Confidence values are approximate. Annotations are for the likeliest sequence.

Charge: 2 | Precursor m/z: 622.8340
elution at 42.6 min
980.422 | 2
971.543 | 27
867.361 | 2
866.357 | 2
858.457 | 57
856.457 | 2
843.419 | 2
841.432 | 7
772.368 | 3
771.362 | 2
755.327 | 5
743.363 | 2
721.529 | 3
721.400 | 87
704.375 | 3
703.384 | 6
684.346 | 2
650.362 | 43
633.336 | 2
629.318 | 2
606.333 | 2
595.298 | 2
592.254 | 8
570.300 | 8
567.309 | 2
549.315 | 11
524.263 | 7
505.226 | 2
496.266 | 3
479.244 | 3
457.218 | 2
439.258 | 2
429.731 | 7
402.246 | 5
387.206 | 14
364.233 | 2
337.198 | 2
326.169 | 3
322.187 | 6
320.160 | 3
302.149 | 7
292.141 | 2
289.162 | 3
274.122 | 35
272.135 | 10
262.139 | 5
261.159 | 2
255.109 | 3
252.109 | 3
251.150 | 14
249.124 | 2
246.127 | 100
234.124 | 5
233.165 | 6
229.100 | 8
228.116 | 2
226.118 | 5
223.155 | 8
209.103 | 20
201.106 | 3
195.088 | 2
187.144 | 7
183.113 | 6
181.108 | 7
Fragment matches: {"y2 +NR": 289.162, "y3 +I": 402.246, "y4 +F": 549.315, "y5 +T": 650.362, "y6 +A": 721.400, "y7 +H": 858.457, "y7++": 429.731, "y8 +L": 971.543, "b2 +C[+57.0215]L": 274.122, "b3 +L": 387.206, "b4 +H": 524.263, "b5 +A": 595.298, "b7 +TF": 843.419, "y2-NH3": 272.135, "y5-NH3": 633.336, "y6-H2O": 703.384, "y6-NH3": 704.375, "y7-NH3": 841.432, "a2": 246.127, "a4": 496.266, "a5": 567.309, "int(HA-CO)": 181.108, "int(HA)": 209.103, "int(LH-CO)": 223.155, "int(FI-CO)": 233.165, "int(TF)": 249.124, "int(LH)": 251.150, "int(FI)": 261.159, "int(ATF-H2O)": 302.149, "int(ATF)": 320.160, "int(LHA)": 322.187, "int(LLH)": 364.233, "int(HATF)": 457.218}
Ranking:
1. C[+57.0215]LLHATFINR | very strong, 99%
Modified residues: carbamidomethylation on C1 | Formula: C55H89N17O14S | Explained intensity: 82% | From protein: Soluble NSF attachment protein, SNAP family protein (LMXM_02_0310, E9AJJ4) | Species: Leishmania mexicana | Measured neutral mass: 1243.653 Da

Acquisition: Sampled organism(s): Leishmania mexicana MHOM/GT/2001/U1103. The sample: strain: MHOM/GT/2001/U1103 Cas9 T7; material: flagellar skeletons (axonemes) of promastigotes; genotype: parental (Cas9 T7); extract: detergent- and salt-insoluble flagellar skeleton fraction. Proteins were digested with trypsin. Instrument: Q Exactive, HCD.